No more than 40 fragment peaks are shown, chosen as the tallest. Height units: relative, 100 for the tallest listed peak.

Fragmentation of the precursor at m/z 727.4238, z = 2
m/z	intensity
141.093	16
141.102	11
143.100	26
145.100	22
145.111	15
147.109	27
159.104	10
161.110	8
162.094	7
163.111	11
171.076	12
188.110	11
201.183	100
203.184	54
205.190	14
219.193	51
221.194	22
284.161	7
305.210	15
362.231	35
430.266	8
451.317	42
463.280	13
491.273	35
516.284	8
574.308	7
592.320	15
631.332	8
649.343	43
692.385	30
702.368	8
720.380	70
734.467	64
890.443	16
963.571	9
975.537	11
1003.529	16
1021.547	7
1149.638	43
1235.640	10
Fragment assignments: 171.076 internal-P(+15.99)G | 284.161 internal-P(+15.99)GL | 305.210 cleaved tag | 362.231 b1 | 451.317 y1 | 463.280 a2 | 491.273 b2 | 574.308 b3-H2O | 592.320 b3 | 631.332 b4-H2O | 649.343 b4 | 692.385 a5 | 702.368 b5-H2O | 720.380 b5 | 734.467 y4 | 890.443 b7 | 963.571 y7 | 975.537 a8 | 1003.529 b8
Interpretation: (+304.21)-GETGAP(+15.99)GLK(+304.21) [leaning]
Observed mass: 1452.833 Da

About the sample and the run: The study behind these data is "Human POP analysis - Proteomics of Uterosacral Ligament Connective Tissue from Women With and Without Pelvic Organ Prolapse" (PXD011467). The sample was sourced from Homo sapiens. Sample conditions: material: uterosacral ligament connective tissue. Proteolysis: trypsin. Data were collected on Q Exactive.